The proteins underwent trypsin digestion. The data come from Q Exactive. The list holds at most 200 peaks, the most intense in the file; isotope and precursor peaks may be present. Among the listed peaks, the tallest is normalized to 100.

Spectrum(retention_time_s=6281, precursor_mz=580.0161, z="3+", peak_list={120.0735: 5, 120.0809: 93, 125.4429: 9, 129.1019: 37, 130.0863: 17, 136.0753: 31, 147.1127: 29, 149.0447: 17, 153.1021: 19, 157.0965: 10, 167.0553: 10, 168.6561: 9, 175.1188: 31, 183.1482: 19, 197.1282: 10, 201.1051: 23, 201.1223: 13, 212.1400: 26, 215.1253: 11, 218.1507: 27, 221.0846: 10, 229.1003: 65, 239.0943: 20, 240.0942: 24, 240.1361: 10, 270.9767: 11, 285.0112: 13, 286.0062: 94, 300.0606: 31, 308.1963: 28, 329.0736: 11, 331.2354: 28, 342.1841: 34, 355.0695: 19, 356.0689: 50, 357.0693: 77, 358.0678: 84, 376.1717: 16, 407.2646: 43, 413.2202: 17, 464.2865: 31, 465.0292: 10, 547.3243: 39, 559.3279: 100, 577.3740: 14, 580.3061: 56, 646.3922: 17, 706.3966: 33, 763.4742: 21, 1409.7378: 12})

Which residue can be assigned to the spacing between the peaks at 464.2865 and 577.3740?
A residue mass of 113.0841, that of leucine or isoleucine (L/I), matches the observed gap of 113.0875.

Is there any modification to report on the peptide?
No, none.

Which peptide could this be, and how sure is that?
VGIPPLVGTVVFPMIAK
Estimated confidence: 99%
Could also be: nothing close

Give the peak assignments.
ion	m/z
y1	147.1127
y2	218.1507
y3	331.2354
y5	559.3279
y6	706.3966
b2	157.0965
b5	464.2865
b6	577.3740
y1-NH3	130.0863
y2-NH3	201.1223
a2	129.1019
int IPP	308.1963
int PMI	342.1841
int FPM	376.1717
int PPLV	407.2646
int PMIA	413.2202
immonium F	120.0809

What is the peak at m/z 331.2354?
m/z 331.2354 corresponds to y3, i.e. the last 3 residues (IAK), charge 1+.

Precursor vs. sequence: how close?
Compared with the calculated m/z (580.0160), the error amounts to +0.1 ppm.